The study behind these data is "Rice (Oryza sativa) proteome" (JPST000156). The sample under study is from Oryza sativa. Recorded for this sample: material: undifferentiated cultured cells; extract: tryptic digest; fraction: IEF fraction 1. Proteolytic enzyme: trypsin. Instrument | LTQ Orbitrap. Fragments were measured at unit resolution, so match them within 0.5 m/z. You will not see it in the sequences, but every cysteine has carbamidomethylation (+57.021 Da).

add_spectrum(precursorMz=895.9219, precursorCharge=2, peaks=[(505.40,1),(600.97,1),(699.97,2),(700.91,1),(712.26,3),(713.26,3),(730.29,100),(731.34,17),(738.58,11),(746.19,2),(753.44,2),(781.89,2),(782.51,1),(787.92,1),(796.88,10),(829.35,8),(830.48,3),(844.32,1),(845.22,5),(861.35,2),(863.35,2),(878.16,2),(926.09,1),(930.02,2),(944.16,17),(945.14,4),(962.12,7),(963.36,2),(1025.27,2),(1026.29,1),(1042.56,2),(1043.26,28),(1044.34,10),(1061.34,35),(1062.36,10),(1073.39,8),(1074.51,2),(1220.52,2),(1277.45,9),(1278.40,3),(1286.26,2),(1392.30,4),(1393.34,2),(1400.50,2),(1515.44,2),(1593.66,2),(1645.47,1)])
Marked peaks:
mz,ion
730.29,y6
944.16,y8
1073.39,y9
1277.45,y11
1392.30,y12
796.88,y14^2+
962.12,b9
1061.34,b10
1400.50,b13
712.26,y6-18
1043.26,b10-18
731.34,y6 isotope
945.14,y8 isotope
1044.34,b10-18 isotope
1062.36,b10 isotope
1074.51,y9 isotope
1278.40,y11 isotope
1393.34,y12 isotope
Best hit: VVSIDGFEDVPQNDEK
Certainty: 0.99
Runners-up: n/a
PTMs: none; Chemical formula: C77H119N19O30; Calculated mass: 1789.8370 Da; Error: -4.3 ppm; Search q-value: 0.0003; Stretches of unproven order: S3-I4, G6-F7, P11-N13, D14-K16